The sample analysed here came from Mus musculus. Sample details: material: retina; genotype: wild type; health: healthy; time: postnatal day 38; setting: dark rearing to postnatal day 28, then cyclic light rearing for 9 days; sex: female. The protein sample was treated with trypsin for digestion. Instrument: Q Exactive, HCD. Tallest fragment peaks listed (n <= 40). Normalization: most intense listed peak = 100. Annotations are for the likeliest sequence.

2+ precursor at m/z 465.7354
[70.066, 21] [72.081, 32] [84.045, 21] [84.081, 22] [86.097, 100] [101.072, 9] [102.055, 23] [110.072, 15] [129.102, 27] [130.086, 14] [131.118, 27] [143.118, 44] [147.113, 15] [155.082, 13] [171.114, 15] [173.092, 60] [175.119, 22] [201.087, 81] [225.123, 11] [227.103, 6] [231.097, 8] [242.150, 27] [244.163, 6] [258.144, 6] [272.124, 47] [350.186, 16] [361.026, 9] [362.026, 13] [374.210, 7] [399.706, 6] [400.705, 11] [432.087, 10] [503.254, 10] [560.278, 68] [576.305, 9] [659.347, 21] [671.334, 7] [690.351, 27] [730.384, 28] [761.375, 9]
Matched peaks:
175.119	y1
374.210	y3
503.254	y4
560.278	y5
659.347	y6
730.384	y7
201.087	b2
272.124	b3
173.092	a2
143.118	internal AV-28
171.114	internal AV
72.081	immonium V
84.045	immonium E-18
101.072	immonium Q
102.055	immonium E
Peptide candidates:
  AEAVGEQAR, very high
Modified residues: none | Elemental formula: C37H63N13O15 | Precursor error: -0.4 ppm | Share of listed intensity explained: 53% | Cleavages seen: 6 of 8 | Species: Mus musculus | Stretches of unproven order: A1-E2, Q7-A8